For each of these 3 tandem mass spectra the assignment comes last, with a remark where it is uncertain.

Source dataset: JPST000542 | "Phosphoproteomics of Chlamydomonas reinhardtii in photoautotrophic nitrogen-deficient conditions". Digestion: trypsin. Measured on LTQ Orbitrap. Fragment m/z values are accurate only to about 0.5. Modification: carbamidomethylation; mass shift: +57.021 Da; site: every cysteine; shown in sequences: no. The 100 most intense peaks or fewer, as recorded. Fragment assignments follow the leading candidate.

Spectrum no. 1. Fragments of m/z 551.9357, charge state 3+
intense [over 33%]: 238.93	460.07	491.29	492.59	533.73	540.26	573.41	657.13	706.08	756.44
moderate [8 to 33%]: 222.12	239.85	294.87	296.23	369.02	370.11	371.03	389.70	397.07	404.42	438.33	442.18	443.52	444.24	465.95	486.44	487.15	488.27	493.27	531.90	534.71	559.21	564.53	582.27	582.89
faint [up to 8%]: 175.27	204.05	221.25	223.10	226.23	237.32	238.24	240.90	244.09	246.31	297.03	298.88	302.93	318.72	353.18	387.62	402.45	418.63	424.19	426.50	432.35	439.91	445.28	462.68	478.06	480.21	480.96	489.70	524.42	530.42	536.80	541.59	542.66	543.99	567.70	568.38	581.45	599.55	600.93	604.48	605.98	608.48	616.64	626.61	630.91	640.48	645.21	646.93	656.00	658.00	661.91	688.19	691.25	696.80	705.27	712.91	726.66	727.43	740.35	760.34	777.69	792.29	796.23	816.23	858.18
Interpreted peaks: 175.27 y1, 404.42 y3, 491.29 y4, 604.48 y5, 487.15 y8^2, 706.08 y12^2, 756.44 y13^2, 244.09 b3, 442.18 b9^2, 582.27 b11^2, 389.70 b8-18^2, 533.73 b11-98^2, 573.41 b11-18^2, 438.33 y8-98^2 or y12-98^3, 657.13 y11^2 or y12-98^2
Peptide matches:
* AATPLRADSS[+79.9663]LSTQR - 65%
* AATPLRADS[+79.9663]SLSTQR - 35%
These differ only in where the modification sits.

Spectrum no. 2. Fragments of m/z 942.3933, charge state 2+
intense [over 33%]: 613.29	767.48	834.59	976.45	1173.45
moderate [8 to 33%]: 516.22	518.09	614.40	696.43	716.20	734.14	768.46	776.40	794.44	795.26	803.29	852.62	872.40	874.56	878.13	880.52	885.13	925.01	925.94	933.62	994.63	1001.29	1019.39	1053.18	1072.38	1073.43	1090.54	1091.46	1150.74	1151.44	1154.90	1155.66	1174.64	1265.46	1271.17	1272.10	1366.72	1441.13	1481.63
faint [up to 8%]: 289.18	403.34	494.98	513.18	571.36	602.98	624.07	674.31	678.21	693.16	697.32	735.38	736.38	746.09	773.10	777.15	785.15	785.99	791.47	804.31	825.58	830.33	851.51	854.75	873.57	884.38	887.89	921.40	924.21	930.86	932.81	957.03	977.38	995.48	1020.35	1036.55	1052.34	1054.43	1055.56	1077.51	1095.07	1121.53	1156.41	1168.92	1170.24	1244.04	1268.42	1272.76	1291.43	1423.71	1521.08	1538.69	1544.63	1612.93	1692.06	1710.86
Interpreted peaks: 289.18 y2, 516.22 y5, 613.29 y6, 794.44 y7, 994.63 y9, 1150.74 y11, 1265.46 y12, 1366.72 y13, 1481.63 y14, 834.59 y15^2, 403.34 b3, 518.09 b4, 734.14 b6, 791.47 b7, 1019.39 b9, 1090.54 b10, 1538.69 b14, 696.43 y7-98, 776.40 y7-18, 767.48 y8-98, 976.45 y9-18, 716.20 b6-18, 872.40 b8-18, 1001.29 b9-18, 1072.38 b10-18, 1173.45 b11-98, 933.62 precursor-18^2, 614.40 y6 13C, 697.32 y7-98 13C, 768.46 y8-98 13C, 795.26 y7 13C, 873.57 b8-18 13C, 1020.35 b9 13C, 1073.43 b10-18 13C, 1091.46 b10 13C, 1174.64 b11-98 13C
Peptide matches:
* SEWDTDGVEAT[+79.9663]PGLGNR - 99%
Intensity explained: 62%
Bonds covered: 13 of 16
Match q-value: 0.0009
Order not shown by the fragments: S1-E2, G13-L14, N16-R17

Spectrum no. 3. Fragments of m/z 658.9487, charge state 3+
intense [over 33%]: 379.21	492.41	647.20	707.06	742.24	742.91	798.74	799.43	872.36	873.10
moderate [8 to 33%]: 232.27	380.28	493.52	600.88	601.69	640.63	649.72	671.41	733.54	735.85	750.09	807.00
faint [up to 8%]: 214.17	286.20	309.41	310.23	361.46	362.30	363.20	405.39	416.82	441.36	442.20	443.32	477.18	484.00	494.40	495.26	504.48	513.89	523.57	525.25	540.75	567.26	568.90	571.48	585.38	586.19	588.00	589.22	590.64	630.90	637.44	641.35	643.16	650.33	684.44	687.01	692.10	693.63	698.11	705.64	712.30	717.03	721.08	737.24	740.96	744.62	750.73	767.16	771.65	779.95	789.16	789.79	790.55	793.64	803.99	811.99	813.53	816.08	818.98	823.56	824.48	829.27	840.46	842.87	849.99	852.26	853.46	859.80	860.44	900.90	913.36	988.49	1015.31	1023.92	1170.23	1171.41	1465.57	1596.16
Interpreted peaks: 232.27 y2, 379.21 y3, 492.41 y4, 705.64 y7, 840.46 b7, 671.41 b12^2, 707.06 b13^2, 798.74 b15^2, 872.36 b16^2, 733.54 b14-18^2, 750.09 b15-98^2, 823.56 b16-98^2, 742.24 b14^2 or b7-98, 380.28 y3 13C, 493.52 y4 13C
Peptide matches:
* EELGS[+79.9663]DEEAETAAALFGR - 80%
* EELGSDEEAET[+79.9663]AAALFGR - 10%
These differ only in where the modification sits.